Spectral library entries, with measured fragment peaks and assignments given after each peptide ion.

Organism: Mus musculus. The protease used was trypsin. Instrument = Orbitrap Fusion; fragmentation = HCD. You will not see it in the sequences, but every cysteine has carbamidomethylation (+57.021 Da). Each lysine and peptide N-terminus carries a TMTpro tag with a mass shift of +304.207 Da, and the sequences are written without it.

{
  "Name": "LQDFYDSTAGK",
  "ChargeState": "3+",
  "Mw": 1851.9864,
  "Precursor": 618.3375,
  "msms": [[120.081,47,"imm. F"],[136.076,61,"imm. Y"],[171.077,5],[173.501,34],[213.087,21],[230.170,9],[232.177,3],[233.181,4],[235.108,6],[244.092,3,"QD internal"],[258.109,4],[268.093,4],[273.682,6],[279.098,7,"YD internal"],[305.215,9,"cleaved tag"],[326.172,7],[331.196,7],[348.120,6],[373.119,7],[388.289,5],[390.305,4,"a_1"],[418.300,22,"b_1"],[426.168,3,"DFY internal"],[440.284,2],[451.322,62,"y_1"],[468.279,8],[508.343,73,"y_2"],[537.303,4],[546.359,16,"b_2"],[548.375,3],[550.390,19],[555.312,14],[564.405,9],[579.381,34,"y_3"],[610.338,3],[644.360,3,"b_3-NH3"],[660.385,3],[661.386,100,"b_3"],[663.474,5],[680.428,6,"y_4"],[690.382,6],[700.365,5],[718.376,27],[731.442,5],[767.463,5,"y_5"],[778.501,2],[780.459,8,"a_4"],[789.446,3],[791.429,3,"b_4-NH3"],[807.457,3],[808.455,63,"b_4"],[817.444,22],[875.554,8],[943.523,4,"a_5"],[949.479,3],[950.477,4],[971.519,7,"b_5"],[977.480,6],[978.478,9],[1075.608,3],[1086.548,10,"b_6"],[1155.568,6,"b_7-H2O"],[1190.563,3],[1214.737,3]]
}
Confidence: 99%